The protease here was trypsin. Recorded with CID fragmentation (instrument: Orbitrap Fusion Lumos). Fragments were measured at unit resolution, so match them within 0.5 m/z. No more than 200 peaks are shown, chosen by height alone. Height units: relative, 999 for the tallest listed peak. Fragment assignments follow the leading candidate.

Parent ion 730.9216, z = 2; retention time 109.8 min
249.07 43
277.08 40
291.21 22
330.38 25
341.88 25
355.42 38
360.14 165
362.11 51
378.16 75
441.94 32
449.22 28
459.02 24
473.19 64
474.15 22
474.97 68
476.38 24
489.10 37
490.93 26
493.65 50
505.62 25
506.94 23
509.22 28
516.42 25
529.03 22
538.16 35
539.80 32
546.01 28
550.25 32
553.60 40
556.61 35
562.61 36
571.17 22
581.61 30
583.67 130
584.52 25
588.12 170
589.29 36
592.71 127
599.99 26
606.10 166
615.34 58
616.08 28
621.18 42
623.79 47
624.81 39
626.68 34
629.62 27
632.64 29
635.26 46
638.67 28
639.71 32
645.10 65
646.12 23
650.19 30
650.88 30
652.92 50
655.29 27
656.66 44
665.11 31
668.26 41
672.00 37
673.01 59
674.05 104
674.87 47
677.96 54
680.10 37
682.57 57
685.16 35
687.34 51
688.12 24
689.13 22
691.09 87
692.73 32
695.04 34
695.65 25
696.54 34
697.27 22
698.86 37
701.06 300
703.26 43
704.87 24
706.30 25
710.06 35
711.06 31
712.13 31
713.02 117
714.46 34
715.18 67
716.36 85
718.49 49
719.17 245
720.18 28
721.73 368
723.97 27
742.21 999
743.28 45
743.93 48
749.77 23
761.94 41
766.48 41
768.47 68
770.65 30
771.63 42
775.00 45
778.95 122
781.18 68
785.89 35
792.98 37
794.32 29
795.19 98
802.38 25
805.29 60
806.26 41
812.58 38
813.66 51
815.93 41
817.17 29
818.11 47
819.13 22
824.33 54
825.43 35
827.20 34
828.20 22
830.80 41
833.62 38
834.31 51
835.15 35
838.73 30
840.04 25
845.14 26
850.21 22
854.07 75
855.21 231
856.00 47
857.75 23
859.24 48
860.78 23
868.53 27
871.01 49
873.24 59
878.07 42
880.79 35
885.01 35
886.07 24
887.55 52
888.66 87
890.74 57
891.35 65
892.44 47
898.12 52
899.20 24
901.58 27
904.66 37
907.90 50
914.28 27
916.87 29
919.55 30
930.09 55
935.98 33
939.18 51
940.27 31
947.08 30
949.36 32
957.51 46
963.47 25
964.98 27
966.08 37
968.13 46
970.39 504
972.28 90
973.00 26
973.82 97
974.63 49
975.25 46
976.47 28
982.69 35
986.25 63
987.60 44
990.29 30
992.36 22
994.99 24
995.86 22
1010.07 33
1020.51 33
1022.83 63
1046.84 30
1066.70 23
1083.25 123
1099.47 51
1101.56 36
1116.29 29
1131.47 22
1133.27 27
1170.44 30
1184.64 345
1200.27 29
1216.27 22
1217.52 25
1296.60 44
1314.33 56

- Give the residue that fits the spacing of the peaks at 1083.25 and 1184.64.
  With a residue mass of 101.05, threonine (T) matches the gap of 101.39.

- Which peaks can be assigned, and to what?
  742.21 y8; 970.39 y10 +DL; 1083.25 y11 +L; 1184.64 y12 +T; 592.71 y12++; 674.05 y13++ +Y; 606.10 b5; 719.17 b6 +L; 873.24 b8 +PG; 1099.47 b10 +LI; 1170.44 b11 +A; 583.67 y12-H2O++; 360.14 b3-H2O; 701.06 b6-H2O; 691.09 a6; 588.12 y6 or b5-H2O; 855.21 y9 or b8-H2O; 721.73 precursor-H2O++; 720.18 b6 13C; 743.28 y8 13C

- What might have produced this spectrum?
  IYTLDLPGLIAGSK - firm

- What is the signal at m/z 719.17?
  m/z 719.17 is b6: the first 6 residues (IYTLDL), charge 1+.

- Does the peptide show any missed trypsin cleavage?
  None present.

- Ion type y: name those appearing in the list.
  y8, y10, y11, y12 and y13.